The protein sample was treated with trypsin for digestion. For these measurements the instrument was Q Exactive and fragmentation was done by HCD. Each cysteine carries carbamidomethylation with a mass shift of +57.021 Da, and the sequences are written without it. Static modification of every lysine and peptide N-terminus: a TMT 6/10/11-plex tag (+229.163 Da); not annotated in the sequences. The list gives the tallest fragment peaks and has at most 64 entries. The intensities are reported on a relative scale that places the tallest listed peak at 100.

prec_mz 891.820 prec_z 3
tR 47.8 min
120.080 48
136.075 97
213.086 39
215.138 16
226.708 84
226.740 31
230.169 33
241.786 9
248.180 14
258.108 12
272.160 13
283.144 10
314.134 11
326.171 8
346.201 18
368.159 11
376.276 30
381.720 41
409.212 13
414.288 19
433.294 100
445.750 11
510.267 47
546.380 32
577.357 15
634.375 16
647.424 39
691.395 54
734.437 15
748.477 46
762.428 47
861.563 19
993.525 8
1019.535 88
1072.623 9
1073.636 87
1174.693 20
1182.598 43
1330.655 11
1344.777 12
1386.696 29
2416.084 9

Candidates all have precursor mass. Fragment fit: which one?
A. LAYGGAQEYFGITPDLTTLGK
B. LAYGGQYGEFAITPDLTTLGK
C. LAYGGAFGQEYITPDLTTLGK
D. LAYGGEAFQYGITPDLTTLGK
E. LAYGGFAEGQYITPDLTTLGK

LAYGGAQEYFGITPDLTTLGK, candidate A.

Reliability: secure
Peak annotations: imm. F 120.080, imm. Y 136.075, int(PD) 213.086, int(IT) 215.138, intact tag 230.169, int(QE) 258.108, int(GIT) 272.160, int(TPD) 314.134, int(PDL) 326.171, int(YFG) 368.159, y1 376.276, b2 414.288, y2 433.294, y3 546.380, b3 577.357, b4 634.375, y4 647.424, b5 691.395, a6 734.437, y5 748.477, b6 762.428, y6 861.563, b8 1019.535, y8 1073.636, y9 1174.693, b9 1182.598, y11 1344.777, b11 1386.696